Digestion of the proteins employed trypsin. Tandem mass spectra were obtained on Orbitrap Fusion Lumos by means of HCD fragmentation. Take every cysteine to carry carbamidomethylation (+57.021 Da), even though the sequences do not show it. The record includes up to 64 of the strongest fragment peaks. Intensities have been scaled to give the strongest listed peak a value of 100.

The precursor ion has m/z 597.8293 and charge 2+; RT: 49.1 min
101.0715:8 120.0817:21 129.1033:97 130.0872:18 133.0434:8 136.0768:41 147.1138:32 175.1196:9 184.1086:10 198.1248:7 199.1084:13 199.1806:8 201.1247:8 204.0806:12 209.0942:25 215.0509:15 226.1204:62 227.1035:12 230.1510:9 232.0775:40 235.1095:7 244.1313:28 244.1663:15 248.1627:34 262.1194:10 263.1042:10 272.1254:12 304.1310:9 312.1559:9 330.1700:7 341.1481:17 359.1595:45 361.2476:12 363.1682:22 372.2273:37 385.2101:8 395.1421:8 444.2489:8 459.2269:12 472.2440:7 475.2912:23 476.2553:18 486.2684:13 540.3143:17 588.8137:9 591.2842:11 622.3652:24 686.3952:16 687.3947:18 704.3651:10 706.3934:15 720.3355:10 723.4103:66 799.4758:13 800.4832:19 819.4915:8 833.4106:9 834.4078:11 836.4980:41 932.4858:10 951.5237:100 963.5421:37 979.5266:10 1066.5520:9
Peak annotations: 951.5237 -> y8 | 129.1033 -> y1-H2O | 723.4103 -> y6 | 226.1204 -> b2-H2O | 359.1595 -> b3 | 836.4980 -> y7 | 248.1627 -> y2 | 147.1138 -> y1 | 244.1313 -> b2 | 622.3652 -> y5 | 475.2912 -> y4 | 363.1682 -> internal-TFN | 120.0817 -> imm(F) | 130.0872 -> y1-NH3 | 476.2553 -> internal-ITFN | 540.3143 -> y9^2+ | 341.1481 -> b3-H2O | 227.1035 -> b2-NH3 | 361.2476 -> y3 | 834.4078 -> b7 | 262.1194 -> internal-FN | 230.1510 -> y2-H2O | 312.1559 -> internal-DIT-H2O | 444.2489 -> a4 | 472.2440 -> b4 | 330.1700 -> internal-DIT
Suggested sequence: DKDITFNITK 99%
Mods: none
Elemental formula: C53H87N13O18
Intensity explained: 58%
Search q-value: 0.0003
Observed mass: 1193.644 Da
Likely interfering peptide: ACYLSINPQK, 2+, precursor 597.30. Ions: 232.0775 -> b2 | 372.2273 -> y3 | 395.1421 -> b3 | 486.2684 -> y4 | 799.4758 -> y7